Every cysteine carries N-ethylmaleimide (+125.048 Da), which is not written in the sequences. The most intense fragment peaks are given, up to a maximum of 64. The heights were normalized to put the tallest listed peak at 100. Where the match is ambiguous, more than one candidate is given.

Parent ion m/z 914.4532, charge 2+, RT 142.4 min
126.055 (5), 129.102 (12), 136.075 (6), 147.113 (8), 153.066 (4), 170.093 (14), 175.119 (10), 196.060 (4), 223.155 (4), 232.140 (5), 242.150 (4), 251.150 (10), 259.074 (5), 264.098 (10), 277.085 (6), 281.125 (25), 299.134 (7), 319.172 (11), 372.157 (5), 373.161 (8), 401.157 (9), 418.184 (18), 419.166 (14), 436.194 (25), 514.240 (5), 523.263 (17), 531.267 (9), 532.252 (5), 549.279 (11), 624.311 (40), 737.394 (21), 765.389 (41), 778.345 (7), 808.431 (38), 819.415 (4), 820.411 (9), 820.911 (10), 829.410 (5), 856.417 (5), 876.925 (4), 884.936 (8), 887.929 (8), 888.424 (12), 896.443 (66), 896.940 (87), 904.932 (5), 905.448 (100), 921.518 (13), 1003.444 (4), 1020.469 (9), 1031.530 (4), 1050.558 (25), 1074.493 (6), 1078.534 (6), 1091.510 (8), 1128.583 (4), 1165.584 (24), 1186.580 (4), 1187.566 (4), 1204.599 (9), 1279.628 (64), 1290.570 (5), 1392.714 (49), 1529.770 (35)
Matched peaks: no ion series assigned
Top candidate: unassigned
Neutral mass: 1826.892 Da

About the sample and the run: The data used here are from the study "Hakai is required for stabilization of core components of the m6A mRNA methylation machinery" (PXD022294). The sample under study is from Drosophila melanogaster. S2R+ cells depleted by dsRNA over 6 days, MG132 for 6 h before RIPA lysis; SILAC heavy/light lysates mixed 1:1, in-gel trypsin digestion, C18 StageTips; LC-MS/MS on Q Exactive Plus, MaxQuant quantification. Enzyme used for proteolysis: trypsin. The instrument in this experiment was Q Exactive Plus; ions were fragmented by HCD.